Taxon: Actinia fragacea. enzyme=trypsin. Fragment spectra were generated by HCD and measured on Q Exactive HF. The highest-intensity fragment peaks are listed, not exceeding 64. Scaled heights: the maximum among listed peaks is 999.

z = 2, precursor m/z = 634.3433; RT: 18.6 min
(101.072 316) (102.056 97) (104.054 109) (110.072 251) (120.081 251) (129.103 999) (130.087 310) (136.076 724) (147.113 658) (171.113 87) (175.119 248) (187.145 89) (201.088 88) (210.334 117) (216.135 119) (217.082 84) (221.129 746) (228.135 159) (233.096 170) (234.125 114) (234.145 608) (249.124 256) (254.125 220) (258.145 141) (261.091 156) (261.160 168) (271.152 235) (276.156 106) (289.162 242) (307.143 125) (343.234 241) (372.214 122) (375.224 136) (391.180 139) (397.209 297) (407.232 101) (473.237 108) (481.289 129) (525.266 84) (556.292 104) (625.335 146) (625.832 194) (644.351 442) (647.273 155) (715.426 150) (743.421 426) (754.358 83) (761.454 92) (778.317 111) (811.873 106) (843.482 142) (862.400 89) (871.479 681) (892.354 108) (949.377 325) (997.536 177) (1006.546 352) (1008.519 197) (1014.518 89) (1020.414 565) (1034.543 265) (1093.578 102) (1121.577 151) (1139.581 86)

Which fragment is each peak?
147.113 = y1 +K, 234.145 = y2 +S, 397.209 = y3 +Y, 525.266 = y4 +Q, 997.536 = y8, 271.152 = b2 +NR, 481.289 = b4 +PI, 644.351 = b5 +Y, 743.421 = b6 +V, 372.214 = b6²⁺, 871.479 = b7 +Q, 1034.543 = b8 +Y, 1121.577 = b9 +S, 129.103 = y1-H2O, 130.087 = y1-NH3, 216.135 = y2-H2O, 254.125 = b2-NH3, 715.426 = a6, 843.482 = a7, 1006.546 = a8, 1093.578 = a9, 625.335 = p-H2O²⁺, 625.832 = p-NH3²⁺, 228.135 = int. VQ, 101.072 = imm Q, 136.076 = imm Y

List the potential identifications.
NRPIYVQYSK
Certainty: very strong, 99%
Likely co-fragmented peptide: TFAGNMNEDNR, 2+, precursor 634.77. Ions: 175.119 = y1, 249.124 = b2, 289.162 = y2, 647.273 = y5, 778.317 = y6, 892.354 = y7, 949.377 = y8, 1020.414 = y9